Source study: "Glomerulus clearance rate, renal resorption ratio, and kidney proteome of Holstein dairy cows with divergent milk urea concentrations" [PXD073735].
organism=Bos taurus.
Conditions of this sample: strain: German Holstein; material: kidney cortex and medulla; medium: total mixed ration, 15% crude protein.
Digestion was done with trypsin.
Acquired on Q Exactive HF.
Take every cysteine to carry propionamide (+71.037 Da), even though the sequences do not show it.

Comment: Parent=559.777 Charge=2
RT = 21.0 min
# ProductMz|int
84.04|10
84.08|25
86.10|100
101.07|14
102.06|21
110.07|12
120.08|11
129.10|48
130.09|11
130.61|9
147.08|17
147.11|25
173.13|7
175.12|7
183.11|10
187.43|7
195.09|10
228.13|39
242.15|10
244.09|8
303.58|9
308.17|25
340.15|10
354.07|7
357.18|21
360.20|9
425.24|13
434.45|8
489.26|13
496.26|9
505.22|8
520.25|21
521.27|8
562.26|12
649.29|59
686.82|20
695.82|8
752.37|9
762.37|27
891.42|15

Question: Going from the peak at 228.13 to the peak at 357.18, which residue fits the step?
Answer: A gap of 129.05 fits glutamate (E), residue mass 129.04.

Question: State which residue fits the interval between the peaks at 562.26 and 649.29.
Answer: The residue matching the gap of 87.03 is serine (S), residue mass 87.03.

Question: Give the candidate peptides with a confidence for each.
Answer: LNELSSDANR (confident, 99%)

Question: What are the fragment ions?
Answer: {"84.04": "E-H2O immonium", "86.10": "L/I immonium", "102.06": "E immonium", "175.12": "y1", "228.13": "b2", "244.09": "NE internal", "340.15": "b3-NH3", "357.18": "b3", "360.20": "y3", "562.26": "y5", "649.29": "y6", "762.37": "y7", "891.42": "y8"}

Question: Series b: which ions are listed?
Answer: b2 and b3.

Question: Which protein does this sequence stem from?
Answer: Ran-binding protein 3 (RANBP3, A0A3Q1LX08), residues 318 to 327.